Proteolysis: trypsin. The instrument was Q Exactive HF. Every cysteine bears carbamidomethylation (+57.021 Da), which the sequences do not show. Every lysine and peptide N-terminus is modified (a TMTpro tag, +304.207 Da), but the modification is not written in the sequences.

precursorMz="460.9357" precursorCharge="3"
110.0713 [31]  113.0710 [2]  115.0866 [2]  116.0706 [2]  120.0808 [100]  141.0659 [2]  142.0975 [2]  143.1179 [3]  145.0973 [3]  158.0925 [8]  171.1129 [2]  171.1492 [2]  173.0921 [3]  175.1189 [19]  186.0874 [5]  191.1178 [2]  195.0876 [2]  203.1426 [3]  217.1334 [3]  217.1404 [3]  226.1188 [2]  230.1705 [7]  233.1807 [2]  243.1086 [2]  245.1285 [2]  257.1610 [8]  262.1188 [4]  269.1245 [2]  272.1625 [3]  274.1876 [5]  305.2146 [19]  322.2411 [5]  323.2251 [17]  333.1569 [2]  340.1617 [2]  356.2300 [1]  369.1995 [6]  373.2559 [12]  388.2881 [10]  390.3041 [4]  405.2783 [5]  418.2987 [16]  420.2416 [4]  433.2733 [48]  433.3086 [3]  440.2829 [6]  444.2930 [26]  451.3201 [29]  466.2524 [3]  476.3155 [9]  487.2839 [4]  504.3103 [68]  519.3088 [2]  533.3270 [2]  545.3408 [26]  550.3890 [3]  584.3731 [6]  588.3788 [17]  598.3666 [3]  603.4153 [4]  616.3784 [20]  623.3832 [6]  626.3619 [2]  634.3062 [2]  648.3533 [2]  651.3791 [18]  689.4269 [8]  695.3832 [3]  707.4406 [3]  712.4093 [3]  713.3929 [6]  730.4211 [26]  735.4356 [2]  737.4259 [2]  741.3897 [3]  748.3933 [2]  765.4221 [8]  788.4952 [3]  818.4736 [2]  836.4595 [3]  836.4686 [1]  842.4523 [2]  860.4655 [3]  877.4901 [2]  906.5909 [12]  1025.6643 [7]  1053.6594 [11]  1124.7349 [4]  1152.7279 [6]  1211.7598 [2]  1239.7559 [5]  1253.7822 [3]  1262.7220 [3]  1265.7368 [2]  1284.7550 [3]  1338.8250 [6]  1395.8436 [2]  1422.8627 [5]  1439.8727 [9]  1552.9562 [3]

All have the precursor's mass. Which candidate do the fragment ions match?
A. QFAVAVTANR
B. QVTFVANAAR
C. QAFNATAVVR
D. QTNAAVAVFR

Which one? C, QAFNATAVVR. Matches (b and y ions) = 4 for A, 2 for B, 13 for C and 3 for D.

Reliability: 99%
Labelled peaks: 120.08 imm(F) | 143.12 internal-AV-CO | 145.10 internal-AT-CO | 158.09 y1-NH3 | 171.11 internal-AV | 173.09 internal-AT | 175.12 y1 | 186.09 internal-NA | 257.16 y2-NH3 | 262.12 internal-FN | 272.16 internal-TAV | 274.19 y2 | 305.21 cleaved tag | 333.16 internal-AFN | 356.23 y3-NH3 | 373.26 y3 | 405.28 a1 | 433.27 b1 | 444.29 y4 | 466.25 y9-NH3²⁺ | 476.32 a2 | 487.28 b2-NH3 | 504.31 b2 | 545.34 y5 | 598.37 y6-H2O | 616.38 y6 | 623.38 a3 | 651.38 b3 | 712.41 y7-H2O | 713.39 y7-NH3 | 730.42 y7 | 737.43 a4 | 748.39 b4-NH3 | 765.42 b4 | 836.46 b5 | 860.47 y8-NH3 | 877.49 y8